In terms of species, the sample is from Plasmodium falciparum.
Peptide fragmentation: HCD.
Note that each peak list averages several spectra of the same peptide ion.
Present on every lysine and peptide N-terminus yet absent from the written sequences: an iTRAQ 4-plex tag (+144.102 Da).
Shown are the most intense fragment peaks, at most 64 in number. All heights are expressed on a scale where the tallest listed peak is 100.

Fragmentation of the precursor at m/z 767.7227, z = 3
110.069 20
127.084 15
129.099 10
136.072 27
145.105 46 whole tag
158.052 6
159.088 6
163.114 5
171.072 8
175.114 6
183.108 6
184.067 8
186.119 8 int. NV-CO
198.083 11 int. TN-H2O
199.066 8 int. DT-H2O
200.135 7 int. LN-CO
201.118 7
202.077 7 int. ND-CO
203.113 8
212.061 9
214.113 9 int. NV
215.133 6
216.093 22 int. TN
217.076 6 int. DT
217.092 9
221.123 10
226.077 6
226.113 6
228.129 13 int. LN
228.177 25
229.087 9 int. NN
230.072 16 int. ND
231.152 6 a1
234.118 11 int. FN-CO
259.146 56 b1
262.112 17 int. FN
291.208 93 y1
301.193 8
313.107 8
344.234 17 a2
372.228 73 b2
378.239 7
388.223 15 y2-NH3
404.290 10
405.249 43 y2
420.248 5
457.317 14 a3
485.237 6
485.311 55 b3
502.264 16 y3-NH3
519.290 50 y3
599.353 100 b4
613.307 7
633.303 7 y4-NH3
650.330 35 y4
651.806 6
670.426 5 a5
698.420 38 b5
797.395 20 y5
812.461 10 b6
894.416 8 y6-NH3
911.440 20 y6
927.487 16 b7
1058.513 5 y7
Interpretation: NILNVNDTNTFNFMNNK
Conf.: 99%
Alternatives: none in contention
Modifications: only the fixed ones
Matched intensity: 78%
Backbone bonds with an ion: 14 of 16